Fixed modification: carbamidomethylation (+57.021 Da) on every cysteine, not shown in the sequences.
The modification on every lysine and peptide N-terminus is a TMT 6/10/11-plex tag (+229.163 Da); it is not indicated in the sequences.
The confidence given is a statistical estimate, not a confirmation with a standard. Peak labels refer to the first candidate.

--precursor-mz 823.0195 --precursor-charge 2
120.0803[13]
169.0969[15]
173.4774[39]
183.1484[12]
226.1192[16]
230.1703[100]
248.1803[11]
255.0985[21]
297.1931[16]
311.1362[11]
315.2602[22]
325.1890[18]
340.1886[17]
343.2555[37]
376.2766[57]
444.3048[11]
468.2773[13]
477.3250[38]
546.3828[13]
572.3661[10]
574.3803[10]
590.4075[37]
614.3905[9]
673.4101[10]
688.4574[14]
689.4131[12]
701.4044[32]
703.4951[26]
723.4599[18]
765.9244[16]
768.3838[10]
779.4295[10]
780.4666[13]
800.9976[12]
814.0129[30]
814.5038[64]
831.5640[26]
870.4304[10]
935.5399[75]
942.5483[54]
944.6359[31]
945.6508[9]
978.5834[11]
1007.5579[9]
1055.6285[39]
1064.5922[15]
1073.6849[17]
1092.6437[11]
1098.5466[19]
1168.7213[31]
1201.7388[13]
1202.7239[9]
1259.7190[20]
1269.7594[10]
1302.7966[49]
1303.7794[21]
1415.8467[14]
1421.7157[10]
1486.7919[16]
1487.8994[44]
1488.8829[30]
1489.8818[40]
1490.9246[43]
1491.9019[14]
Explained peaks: intact tag 230.1703 | a1 315.2602 | b1 343.2555 | y1 376.2766 | b2 444.3048 | y2 477.3250 | b3 572.3661 | y3 590.4075 | a4 673.4101 | b4 701.4044 | y4 703.4951 | p-H2O++ 814.0129 | p-NH3++ 814.5038 | y5 831.5640 | b6 942.5483 | y6 944.6359 | b7 1055.6285 | y7 1073.6849 | b8 1168.7213 | y8 1201.7388 | b9 1269.7594 | y9 1302.7966
Suggested sequence: ITQELQILTK, 0.99
Elemental formula: C69[13C]8H135N15[15N]2O21; Theoretical neutral mass: 1644.0228 Da; Precursor error: +1.0 ppm; Explained intensity: 49%; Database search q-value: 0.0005; From protein: Microtubule nucleation factor SSNA1 (SSNA1, Q9XF62); Organism: Chlamydomonas reinhardtii; Stretches of unproven order: none

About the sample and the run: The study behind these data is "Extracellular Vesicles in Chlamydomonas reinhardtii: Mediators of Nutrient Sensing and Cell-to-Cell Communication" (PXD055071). Derived from Chlamydomonas reinhardtii. Sample details: material: extracellular vesicles from culture medium. Protease used: trypsin. The fragmentation method was HCD, and the measurements were made on Orbitrap Fusion.